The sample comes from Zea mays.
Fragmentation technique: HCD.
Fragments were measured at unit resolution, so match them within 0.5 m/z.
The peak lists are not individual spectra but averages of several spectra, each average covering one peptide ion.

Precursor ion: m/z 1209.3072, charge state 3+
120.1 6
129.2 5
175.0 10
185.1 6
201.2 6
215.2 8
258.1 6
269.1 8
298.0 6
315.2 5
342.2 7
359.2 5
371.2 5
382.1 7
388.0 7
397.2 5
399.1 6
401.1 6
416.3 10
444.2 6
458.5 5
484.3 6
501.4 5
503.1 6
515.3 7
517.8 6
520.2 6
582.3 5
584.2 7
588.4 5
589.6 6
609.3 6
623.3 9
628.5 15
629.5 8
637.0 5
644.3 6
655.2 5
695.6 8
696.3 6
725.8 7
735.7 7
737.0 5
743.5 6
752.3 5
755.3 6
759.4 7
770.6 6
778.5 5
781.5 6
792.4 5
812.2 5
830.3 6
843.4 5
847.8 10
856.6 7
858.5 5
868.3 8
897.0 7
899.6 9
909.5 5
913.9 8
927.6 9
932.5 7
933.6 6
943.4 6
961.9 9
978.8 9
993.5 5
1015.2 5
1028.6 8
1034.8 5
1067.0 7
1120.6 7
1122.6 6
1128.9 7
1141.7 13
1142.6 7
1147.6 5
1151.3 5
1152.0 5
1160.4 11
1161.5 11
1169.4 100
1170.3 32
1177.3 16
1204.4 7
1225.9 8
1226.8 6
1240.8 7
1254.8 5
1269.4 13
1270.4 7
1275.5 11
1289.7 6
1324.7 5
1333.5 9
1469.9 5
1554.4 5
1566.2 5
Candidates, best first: {"GSLGFGEEALQSLPGNIGSQDVNDVLTALDLVIKR": "99%"}
PTMs: none | Chemical formula: C158H261N43O54 | Theoretical neutral mass: 3624.8999 Da | Bonds covered: 19 of 34 | Stretches of unproven order: G1-L3, F5-G6, E7-L10, G15-I17, G18-V22, N23-D24, L31-V32, I33-K34
Peak annotations:
1169.4: y22++
628.5: y5
1141.7: y10
1269.4: y24++
1160.4: y22-H2O++
175.0: y1
416.3: y3
1333.5: y25++
927.6: y8
978.8: y18++
1225.9: y23++
629.5: y5 iso1
1028.6: y9
1142.6: y10 iso1
856.6: y7
759.4: b8-H2O
1240.8: y11
1120.6: y21++
743.5: y6
258.1: b3
444.2: b5-H2O
120.1: imm. F
1289.7: b13
1554.4: y29++
315.2: b4
909.5: y8-H2O
1469.9: y13